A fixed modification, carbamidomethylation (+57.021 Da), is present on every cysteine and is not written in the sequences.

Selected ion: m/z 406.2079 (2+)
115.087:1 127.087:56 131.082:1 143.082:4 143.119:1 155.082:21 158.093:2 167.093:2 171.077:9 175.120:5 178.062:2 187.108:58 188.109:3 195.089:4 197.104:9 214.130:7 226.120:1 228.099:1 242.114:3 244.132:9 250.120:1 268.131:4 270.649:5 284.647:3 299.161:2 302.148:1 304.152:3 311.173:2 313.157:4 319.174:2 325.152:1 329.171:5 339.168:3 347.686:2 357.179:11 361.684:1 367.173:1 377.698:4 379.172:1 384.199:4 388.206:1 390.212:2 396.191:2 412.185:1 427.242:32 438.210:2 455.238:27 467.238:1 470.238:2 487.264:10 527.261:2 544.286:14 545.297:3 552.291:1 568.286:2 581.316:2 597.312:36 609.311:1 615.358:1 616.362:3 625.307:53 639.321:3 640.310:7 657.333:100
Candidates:
* GPAGERGAP: 90%
Modified residues: none
Elemental formula: C33H54N12O12
Monoisotopic mass: 810.3984 Da
Mass error: +3.5 ppm
Share of listed intensity explained: 66%
Bond coverage: 6 of 8
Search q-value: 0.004
Protein: Collagen alpha-1(III) chain (COL3A1, P02461)
Species: Homo sapiens
Cleavage: one end was not made by the enzyme
Order not shown by the fragments: G4-E5, A8-P9
Ions assigned: {"127.09": "a(2)", "155.08": "b(2)", "187.11": "y(2)", "188.11": "y(2) isotope", "214.13": "internal RG", "226.12": "b(3)", "244.13": "y(3)", "284.65": "b(6)++", "304.15": "b(7)-H2O++", "313.16": "b(7)++", "329.17": "y(7)++", "377.70": "y(8)++", "412.19": "b(5)", "568.29": "b(6)", "597.31": "a(7)", "625.31": "b(7)", "639.32": "y(7)-H2O", "640.31": "y(7)-NH3", "657.33": "y(7)"}

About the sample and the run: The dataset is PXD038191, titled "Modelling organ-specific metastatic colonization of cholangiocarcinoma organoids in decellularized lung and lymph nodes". The sample originates from Homo sapiens. Decellularized scaffolds homogenized, reduced, alkylated, PNGase F and trypsin digested, C18 stage-tip desalted; nanoLC 90 min gradient, Orbitrap Fusion Lumos, HCD data-dependent acquisition, label-free. Sample conditions: material: decellularized lung tissue. The protease here was trypsin. For these measurements the instrument was Orbitrap Fusion Lumos and fragmentation was done by HCD.